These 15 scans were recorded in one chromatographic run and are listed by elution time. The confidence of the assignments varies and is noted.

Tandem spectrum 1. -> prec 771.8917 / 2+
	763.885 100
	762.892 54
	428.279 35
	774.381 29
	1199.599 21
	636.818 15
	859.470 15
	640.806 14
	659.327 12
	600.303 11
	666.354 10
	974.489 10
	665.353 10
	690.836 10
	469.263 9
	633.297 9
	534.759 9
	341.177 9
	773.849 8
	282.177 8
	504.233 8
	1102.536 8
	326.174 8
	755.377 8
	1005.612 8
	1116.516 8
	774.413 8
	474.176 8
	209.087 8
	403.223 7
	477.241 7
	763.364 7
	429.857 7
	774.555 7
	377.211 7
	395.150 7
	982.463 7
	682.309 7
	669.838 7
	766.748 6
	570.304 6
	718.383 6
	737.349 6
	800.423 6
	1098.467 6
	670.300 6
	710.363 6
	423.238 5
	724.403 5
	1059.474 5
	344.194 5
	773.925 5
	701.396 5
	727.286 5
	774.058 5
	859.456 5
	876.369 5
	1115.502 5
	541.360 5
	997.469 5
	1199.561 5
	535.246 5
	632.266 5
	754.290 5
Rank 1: QSKPQDASC[+57.0215]LPALK (almost certain, 99%)
Mass error: -11.9 ppm
Explained intensity: 33%
Bond coverage: 8 of 13
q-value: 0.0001
Termini: one end was not made by the enzyme
Labelled peaks: 282.177 -> internal LPA | 326.174 -> b3-18 | 344.194 -> b3 | 423.238 -> b4-18 | 428.279 -> y4 | 541.360 -> y5 | 600.303 -> y11^2 | 633.297 -> b12-18^2 | 701.396 -> y6 | 737.349 -> b7-18 | 755.377 -> b7 | 762.892 -> parent-18^2 | 859.470 -> y8 | 974.489 -> y9 | 1098.467 -> b10-17 | 1102.536 -> y10 | 1115.502 -> b10 | 1199.599 -> y11

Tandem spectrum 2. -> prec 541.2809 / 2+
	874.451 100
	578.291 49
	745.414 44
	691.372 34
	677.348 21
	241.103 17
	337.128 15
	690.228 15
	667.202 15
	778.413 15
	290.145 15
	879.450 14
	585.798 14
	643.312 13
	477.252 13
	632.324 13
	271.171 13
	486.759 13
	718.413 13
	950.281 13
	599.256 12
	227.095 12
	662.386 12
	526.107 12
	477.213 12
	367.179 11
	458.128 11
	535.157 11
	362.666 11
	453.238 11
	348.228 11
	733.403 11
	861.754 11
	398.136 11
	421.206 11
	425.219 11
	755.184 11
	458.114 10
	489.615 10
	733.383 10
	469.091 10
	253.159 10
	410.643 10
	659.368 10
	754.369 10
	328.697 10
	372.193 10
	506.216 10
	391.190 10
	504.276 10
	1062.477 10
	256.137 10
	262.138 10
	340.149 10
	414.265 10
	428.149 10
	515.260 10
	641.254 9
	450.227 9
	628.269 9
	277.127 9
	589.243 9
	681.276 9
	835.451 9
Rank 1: QPE[-18.0106]LQISER (about even, 40%)
Labelled peaks: 391.190 -> y3 | 450.227 -> b4 | 477.252 -> y8^2 | 504.276 -> y4 | 578.291 -> b5 | 632.324 -> y5 | 691.372 -> b6 | 745.414 -> y6 | 778.413 -> b7

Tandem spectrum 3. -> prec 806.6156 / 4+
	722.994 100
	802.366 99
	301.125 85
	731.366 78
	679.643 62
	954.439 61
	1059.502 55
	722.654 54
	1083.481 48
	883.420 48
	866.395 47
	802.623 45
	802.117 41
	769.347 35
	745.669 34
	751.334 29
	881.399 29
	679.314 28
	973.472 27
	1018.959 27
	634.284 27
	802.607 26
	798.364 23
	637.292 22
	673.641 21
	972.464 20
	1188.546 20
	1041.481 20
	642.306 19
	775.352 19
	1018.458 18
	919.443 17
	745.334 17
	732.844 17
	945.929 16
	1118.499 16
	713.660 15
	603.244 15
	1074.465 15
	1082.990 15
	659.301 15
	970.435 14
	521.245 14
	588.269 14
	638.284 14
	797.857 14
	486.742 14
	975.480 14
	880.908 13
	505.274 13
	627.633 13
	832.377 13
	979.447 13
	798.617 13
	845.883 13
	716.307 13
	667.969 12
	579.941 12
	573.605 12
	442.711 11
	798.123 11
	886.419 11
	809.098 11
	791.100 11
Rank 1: YHSQSTQVQAHPHSTAFQESAST[-18.0106]PETWAK (less likely, 15%) / YHSQSTQVQAHPHSTAFQESAS[-18.0106]TPETWAK (less likely, 10%) / YHSQSTQVQAHPHSTAFQES[-18.0106]ASTPETWAK (less likely, 10%)
The fragments leave the site open.
Labelled peaks, assuming the first: 301.125 -> b2 | 442.711 -> y8-17^2 | 486.742 -> y9^2 | 505.274 -> y4 | 521.245 -> b9-18^2 | 603.244 -> b5 | 634.284 -> b11^2 | 679.314 -> b18^3 | 679.643 -> b18^3 iso1 | 731.366 -> y6 | 751.334 -> b20^3 | 802.117 -> parent-18^4 | 802.366 -> parent-17^4 | 802.623 -> parent-17^4 iso1 | 880.908 -> b16^2 | 883.420 -> y8-18 | 945.929 -> b17-17^2 | 954.439 -> b17^2 | 970.435 -> y18-17^2 | 972.464 -> y9 | 1018.458 -> b18^2 | 1018.959 -> b18^2 iso1 | 1041.481 -> b9-18 | 1059.502 -> b9 | 1074.465 -> b19-17^2 | 1082.990 -> b19^2 | 1188.546 -> y11

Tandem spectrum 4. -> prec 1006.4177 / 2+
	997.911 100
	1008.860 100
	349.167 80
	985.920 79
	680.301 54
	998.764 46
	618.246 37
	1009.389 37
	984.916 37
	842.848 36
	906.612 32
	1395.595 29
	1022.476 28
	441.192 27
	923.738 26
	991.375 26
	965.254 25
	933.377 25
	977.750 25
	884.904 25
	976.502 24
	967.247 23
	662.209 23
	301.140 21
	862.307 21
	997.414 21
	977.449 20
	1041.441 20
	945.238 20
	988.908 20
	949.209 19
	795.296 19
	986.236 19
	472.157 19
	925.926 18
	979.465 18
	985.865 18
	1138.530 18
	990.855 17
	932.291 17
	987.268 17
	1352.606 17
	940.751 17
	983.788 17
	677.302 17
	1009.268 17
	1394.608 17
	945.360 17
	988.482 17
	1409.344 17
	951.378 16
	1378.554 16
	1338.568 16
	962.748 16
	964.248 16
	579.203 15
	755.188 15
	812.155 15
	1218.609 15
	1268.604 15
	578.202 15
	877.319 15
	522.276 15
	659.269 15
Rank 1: unknown

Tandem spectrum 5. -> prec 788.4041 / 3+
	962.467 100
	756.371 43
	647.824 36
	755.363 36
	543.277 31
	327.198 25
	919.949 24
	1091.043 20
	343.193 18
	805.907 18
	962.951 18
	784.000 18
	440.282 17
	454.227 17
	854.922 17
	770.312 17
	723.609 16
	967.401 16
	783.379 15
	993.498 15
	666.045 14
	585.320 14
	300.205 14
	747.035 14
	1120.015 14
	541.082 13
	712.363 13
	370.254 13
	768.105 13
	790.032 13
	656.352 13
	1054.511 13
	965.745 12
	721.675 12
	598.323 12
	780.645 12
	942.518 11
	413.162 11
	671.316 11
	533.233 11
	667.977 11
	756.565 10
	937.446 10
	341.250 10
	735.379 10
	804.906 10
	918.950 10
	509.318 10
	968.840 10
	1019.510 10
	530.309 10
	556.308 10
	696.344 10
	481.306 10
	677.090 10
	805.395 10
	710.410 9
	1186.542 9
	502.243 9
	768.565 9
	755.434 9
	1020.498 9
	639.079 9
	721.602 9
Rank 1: LAAAISEVVSQ[+0.9840]TPASTTHTGAPPR (more likely than not, 75%)
Labelled peaks: 327.198 -> b4 | 343.193 -> internal AAIS | 440.282 -> b5 | 598.323 -> y6 | 656.352 -> b7 | 735.379 -> y7 | 755.363 -> y15^2 | 755.434 -> b8 | 804.906 -> y16^2 | 918.950 -> y18^2 | 962.467 -> b20^2 | 1054.511 -> y21^2

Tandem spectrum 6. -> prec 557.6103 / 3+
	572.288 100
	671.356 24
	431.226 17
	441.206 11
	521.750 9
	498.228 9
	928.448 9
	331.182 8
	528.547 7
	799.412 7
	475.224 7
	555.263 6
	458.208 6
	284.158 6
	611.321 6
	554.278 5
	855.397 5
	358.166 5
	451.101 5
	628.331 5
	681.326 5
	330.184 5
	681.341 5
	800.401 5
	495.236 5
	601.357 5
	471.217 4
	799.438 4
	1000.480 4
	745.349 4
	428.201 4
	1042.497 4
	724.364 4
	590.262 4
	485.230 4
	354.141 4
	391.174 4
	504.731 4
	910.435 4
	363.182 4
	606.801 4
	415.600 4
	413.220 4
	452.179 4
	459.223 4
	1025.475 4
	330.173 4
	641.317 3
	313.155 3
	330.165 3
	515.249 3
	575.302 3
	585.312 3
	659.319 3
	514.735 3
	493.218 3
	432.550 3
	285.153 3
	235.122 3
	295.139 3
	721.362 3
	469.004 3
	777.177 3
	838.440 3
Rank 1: FN[-17.0265]LTGLNEQVPHYR (about even, 40%)
Labelled peaks: 285.153 -> internal GLN | 330.184 -> a3 | 358.166 -> b3 | 431.226 -> a4 | 441.206 -> b4-18 | 458.208 -> y3-17 | 459.223 -> b4 | 471.217 -> internal NEQV | 485.230 -> internal LNEQ | 498.228 -> b5-18 | 521.750 -> y8^2 | 554.278 -> y4-18 | 555.263 -> y4-17 | 572.288 -> y4 | 606.801 -> y10^2 | 611.321 -> b6-18 | 671.356 -> y5 | 799.412 -> y6 | 855.397 -> b8-17 | 910.435 -> y7-18 | 928.448 -> y7 | 1000.480 -> b9 | 1025.475 -> y8-17 | 1042.497 -> y8

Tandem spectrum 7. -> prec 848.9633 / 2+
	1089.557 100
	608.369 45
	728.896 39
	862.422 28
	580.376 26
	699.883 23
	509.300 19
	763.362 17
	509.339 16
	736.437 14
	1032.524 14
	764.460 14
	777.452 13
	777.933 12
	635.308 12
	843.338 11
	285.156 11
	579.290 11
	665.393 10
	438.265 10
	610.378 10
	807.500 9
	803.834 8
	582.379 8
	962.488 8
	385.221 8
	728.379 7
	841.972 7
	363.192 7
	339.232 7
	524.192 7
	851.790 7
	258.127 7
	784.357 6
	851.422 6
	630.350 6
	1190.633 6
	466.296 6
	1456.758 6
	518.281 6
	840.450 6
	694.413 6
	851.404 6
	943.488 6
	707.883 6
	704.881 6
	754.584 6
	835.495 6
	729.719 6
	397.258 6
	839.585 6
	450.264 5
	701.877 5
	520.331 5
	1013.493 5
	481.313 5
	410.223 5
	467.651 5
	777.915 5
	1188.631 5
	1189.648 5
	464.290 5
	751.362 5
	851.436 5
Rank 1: AAVGPLVGAVVQGTNSTR (almost certain, 99%)
Mass error: -8.7 ppm
Explained intensity: 52%
Bond coverage: 11 of 17
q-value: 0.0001
Termini: one end was not made by the enzyme
Labelled peaks: 363.192 -> y3 | 438.265 -> internal PLVGA | 509.300 -> b6 | 580.376 -> a7 | 608.369 -> b7 | 635.308 -> y6 | 665.393 -> b8 | 699.883 -> y14^2 | 728.379 -> y15^2 | 736.437 -> b9 | 763.362 -> y7 | 777.933 -> y16^2 | 807.500 -> a10 | 835.495 -> b10 | 840.450 -> parent-17^2 | 862.422 -> y8 | 943.488 -> y9-18 | 1032.524 -> y10 | 1089.557 -> y11 | 1188.631 -> y12

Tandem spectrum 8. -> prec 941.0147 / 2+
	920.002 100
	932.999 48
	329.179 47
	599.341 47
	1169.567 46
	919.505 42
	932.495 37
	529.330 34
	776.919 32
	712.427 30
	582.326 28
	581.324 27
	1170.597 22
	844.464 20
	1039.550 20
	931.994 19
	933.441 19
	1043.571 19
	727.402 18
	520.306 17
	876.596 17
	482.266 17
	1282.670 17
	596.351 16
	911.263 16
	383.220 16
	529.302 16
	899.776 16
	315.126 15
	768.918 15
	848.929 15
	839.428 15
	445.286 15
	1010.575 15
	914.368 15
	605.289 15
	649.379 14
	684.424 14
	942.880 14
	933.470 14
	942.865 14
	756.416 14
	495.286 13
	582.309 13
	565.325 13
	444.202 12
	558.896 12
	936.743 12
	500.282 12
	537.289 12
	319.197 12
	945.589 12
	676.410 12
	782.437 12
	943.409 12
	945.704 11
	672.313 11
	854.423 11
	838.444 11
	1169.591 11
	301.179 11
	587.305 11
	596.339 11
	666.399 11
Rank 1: SAGIK[+43.0058]VIMVTGDHPITAK (about even, 40%)
Labelled peaks: 301.179 -> y3-18 | 319.197 -> y3 | 329.179 -> b4 | 482.266 -> b5-18 | 500.282 -> b5 | 529.330 -> y5 | 581.324 -> b6-18 | 582.326 -> b6-17 | 599.341 -> b6 | 649.379 -> y6-17 | 666.399 -> y6 | 712.427 -> b7 | 776.919 -> y14^2 | 838.444 -> y8 | 931.994 -> parent-18^2 | 932.495 -> parent-17^2 | 932.999 -> parent-17^2 iso1 | 1043.571 -> b10 | 1169.591 -> y11 | 1282.670 -> y12

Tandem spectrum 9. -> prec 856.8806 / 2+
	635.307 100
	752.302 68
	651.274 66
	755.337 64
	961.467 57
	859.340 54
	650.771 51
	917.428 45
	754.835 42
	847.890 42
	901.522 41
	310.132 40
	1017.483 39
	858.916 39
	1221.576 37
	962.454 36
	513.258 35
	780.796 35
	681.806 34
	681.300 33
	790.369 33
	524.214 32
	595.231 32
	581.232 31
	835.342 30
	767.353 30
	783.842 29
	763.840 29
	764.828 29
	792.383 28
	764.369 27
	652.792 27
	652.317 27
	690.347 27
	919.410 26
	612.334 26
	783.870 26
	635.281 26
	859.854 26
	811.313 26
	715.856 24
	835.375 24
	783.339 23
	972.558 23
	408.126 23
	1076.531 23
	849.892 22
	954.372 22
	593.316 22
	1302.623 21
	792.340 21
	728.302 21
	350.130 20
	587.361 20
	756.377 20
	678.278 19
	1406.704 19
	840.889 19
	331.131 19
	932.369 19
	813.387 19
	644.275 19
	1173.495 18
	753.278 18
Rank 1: FGFGDGGGGPTQTMLDR (almost certain, 99%)
Mass error: -9.2 ppm
Explained intensity: 31%
Bond coverage: 8 of 16
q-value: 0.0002
Termini: one end was not made by the enzyme
Labelled peaks: 524.214 -> b5 | 581.232 -> b6 | 635.307 -> y5 | 644.275 -> y13-17^2 | 652.792 -> y13^2 | 681.300 -> y14^2 | 681.806 -> y14^2 iso1 | 752.302 -> b9 | 754.835 -> y15^2 | 755.337 -> y15^2 iso1 | 783.339 -> y16^2 | 783.842 -> y16^2 iso1 | 847.890 -> parent-18^2 | 932.369 -> b11-18 | 961.467 -> y8

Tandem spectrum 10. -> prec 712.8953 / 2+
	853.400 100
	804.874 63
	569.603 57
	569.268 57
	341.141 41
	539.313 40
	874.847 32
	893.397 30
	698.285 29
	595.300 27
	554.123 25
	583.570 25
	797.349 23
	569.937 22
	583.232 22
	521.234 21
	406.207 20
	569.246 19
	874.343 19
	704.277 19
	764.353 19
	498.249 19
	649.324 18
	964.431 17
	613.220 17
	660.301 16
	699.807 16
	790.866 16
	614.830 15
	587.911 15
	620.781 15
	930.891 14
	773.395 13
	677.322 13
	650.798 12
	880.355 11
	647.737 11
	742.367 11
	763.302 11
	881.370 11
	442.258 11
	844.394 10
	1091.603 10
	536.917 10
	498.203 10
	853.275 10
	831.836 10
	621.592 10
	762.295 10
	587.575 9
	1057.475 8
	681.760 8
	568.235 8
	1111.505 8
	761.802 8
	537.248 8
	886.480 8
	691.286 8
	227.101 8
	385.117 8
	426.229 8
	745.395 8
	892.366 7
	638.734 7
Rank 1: PVHYYLIPPPTK (more likely than not, 80%)
Labelled peaks: 442.258 -> y4 | 539.313 -> y5 | 614.830 -> y10^2 | 660.301 -> b5 | 745.395 -> a6 | 773.395 -> b6 | 886.480 -> b7 | 1091.603 -> y9

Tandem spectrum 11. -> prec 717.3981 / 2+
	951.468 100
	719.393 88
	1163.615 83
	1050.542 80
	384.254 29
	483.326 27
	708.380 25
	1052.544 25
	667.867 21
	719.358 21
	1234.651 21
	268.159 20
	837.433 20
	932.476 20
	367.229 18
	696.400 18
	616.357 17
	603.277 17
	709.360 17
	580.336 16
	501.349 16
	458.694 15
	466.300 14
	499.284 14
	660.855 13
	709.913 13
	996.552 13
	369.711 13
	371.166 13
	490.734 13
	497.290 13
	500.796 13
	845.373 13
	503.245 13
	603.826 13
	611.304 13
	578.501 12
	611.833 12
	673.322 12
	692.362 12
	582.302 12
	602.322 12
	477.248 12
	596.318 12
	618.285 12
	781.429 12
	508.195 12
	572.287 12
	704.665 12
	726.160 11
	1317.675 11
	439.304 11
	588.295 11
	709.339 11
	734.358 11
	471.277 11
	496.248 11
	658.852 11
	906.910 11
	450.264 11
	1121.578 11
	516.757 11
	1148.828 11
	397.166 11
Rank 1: KAIAVTVQEM[+15.9949]VTK (more likely than not, 65%)
Labelled peaks: 367.229 -> b4-17 | 384.254 -> b4 | 466.300 -> b5-17 | 483.326 -> b5 | 708.380 -> parent-18^2 | 951.468 -> y8 | 1050.542 -> y9 | 1121.578 -> y10 | 1234.651 -> y11

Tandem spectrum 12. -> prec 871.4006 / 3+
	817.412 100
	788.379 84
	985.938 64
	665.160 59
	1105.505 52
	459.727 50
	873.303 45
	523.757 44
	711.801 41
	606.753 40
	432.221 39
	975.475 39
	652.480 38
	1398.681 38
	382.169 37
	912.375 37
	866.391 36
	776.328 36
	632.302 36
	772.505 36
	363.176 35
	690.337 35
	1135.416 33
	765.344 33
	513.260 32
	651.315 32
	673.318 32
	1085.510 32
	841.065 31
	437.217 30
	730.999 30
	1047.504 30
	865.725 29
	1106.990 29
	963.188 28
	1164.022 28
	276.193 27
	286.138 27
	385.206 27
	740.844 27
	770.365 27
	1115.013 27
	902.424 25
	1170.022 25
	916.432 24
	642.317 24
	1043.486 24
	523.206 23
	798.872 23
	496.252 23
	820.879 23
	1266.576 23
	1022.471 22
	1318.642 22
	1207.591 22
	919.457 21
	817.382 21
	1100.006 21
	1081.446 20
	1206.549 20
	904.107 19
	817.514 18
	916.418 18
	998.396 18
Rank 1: DGLVGAQFWSASVSC[+57.0215]QTQDQ[+0.9840]TAVR (less likely, 35%) / DGLVGAQFWSASVSC[+57.0215]QTQDQTAVR via the M+1 peak (less likely, 35%) / DGLVGAQFWSASVSC[+57.0215]QTQDQTAVR[+0.9840] (less likely, 10%)
Labelled peaks, assuming the first: 286.138 -> b3 | 385.206 -> b4 | 513.260 -> b6 | 673.318 -> y6-17 | 690.337 -> y6 | 740.844 -> y13^2 | 770.365 -> b8-18 | 788.379 -> b8 | 865.725 -> parent-17^3 | 902.424 -> y8-17 | 919.457 -> y8 | 1043.486 -> b10-18 | 1047.504 -> y9 | 1105.505 -> y20-18^2 | 1164.022 -> y21^2 | 1318.642 -> b13

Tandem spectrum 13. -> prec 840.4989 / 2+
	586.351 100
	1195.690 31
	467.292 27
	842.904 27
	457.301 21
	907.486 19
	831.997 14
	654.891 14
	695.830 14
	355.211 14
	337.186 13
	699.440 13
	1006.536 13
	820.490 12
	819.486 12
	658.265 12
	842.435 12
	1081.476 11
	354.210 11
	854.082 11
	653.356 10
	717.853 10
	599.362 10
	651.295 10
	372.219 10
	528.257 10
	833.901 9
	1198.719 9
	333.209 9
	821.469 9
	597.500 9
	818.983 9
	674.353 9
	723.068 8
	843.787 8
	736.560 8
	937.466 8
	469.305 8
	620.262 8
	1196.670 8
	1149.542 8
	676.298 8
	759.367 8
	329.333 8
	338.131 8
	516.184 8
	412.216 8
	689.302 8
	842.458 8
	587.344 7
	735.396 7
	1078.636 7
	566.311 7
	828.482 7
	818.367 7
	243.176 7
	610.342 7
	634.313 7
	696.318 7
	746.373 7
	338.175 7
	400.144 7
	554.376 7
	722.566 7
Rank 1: K[+43.0058]VTLPAISQIPGVSVK (about even, 40%)
Labelled peaks: 243.176 -> a2 | 333.209 -> y3 | 354.210 -> b3-18 | 372.219 -> b3 | 467.292 -> b4-18 | 586.351 -> y6 | 587.344 -> b11-18^2 | 654.891 -> y13^2 | 699.440 -> y7 | 1195.690 -> y12

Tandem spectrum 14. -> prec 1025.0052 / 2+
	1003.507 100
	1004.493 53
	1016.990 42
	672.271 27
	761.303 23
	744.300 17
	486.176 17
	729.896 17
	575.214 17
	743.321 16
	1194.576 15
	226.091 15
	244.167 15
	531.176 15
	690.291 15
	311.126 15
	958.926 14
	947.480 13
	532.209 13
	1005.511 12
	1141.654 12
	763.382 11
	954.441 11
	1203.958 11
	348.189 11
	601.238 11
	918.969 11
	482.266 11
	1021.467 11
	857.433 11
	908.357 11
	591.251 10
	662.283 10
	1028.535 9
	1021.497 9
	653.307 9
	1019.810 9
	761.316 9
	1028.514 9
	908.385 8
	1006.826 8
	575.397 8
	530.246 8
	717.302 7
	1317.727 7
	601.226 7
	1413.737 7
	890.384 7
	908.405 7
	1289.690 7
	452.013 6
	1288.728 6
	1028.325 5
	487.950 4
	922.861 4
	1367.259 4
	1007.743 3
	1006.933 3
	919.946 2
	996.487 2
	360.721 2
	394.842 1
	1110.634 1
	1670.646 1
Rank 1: SAGAC[+57.0215]TAAAFLK[+43.0058]EFVTHPK (about even, 40%)
Labelled peaks: 244.167 -> y2 | 348.189 -> internal FVT | 482.266 -> y4 | 601.238 -> b7-18 | 662.283 -> a8 | 672.271 -> b8-18 | 690.291 -> b8 | 743.321 -> b9-18 | 761.316 -> b9 | 857.433 -> y7 | 890.384 -> b10-18 | 908.385 -> b10 | 1021.467 -> b11 | 1028.535 -> y8 | 1141.654 -> y9 | 1288.728 -> y10 | 1413.737 -> y12-17

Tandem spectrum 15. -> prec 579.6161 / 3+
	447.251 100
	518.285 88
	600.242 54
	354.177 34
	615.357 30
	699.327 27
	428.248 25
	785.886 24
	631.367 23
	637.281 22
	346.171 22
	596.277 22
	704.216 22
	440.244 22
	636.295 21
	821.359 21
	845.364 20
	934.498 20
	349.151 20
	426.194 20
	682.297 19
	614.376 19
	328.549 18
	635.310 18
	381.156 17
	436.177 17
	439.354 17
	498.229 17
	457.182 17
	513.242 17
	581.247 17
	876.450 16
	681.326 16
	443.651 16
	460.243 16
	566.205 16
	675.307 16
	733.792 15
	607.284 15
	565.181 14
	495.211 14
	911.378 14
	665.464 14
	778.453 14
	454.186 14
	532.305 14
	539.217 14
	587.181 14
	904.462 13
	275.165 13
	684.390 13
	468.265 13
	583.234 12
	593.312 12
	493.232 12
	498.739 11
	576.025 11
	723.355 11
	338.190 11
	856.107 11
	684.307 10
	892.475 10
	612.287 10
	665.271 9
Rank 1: DIN[-17.0265]QEVYNFLATAGAK (about even, 45%) / DINQ[-17.0265]EVYNFLATAGAK (less likely, 30%)
The fragments leave the site open.
Labelled peaks, assuming the first: 275.165 -> y3 | 426.194 -> a4 | 436.177 -> b4-18 | 447.251 -> y5 | 454.186 -> b4 | 518.285 -> y6 | 566.205 -> b5-17 | 583.234 -> b5 | 631.367 -> y7 | 665.271 -> b6-17 | 682.297 -> b6 | 778.453 -> y8 | 845.364 -> b7 | 892.475 -> y9

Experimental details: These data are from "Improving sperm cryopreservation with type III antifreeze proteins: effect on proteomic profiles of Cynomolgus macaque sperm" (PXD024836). Sample conditions: organism: Macaca fascicularis; material: sperm. The digesting enzyme was trypsin. Mass spectrometer used: timsTOF Pro.